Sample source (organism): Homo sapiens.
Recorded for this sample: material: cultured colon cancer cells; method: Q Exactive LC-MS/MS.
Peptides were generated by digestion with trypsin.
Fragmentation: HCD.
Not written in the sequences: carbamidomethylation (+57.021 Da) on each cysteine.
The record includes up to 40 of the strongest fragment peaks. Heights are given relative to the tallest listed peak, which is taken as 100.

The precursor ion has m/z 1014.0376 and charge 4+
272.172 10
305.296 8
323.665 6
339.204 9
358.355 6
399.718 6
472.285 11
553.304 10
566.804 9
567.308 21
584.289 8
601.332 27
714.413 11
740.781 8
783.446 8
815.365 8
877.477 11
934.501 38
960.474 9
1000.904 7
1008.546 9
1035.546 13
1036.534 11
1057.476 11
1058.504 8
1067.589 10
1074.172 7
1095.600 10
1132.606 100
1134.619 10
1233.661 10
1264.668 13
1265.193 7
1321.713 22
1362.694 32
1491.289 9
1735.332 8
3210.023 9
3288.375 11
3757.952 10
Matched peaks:
| m/z | ion |
|---|---|
| 272.172 | y2 |
| 472.285 | y4 |
| 601.332 | y5 |
| 714.413 | y6 |
| 877.477 | y7 |
| 934.501 | y8 |
| 1035.546 | y9 |
| 1132.606 | y10 |
| 566.804 | y10²⁺ |
| 1233.661 | y11 |
| 1362.694 | y12 |
| 1008.546 | y18²⁺ |
| 1264.668 | y23²⁺ |
| 960.474 | b8 |
| 553.304 | b5-NH3 |
| 815.365 | b7-NH3 |
| 1057.476 | b9-NH3 |
| 339.204 | internal-PQI |
First choice: QLTVQMMQNPQILAALQERLDGLVETPTGYIESLPR 90%
Precursor mass error: +3.4 ppm; Backbone bonds with an ion: 13 of 35; Source protein: Nucleosome assembly protein 1-like 1 (NAP1L1, P55209); Residues: 37-72; Taxon: Homo sapiens; Observed mass: 4052.121 Da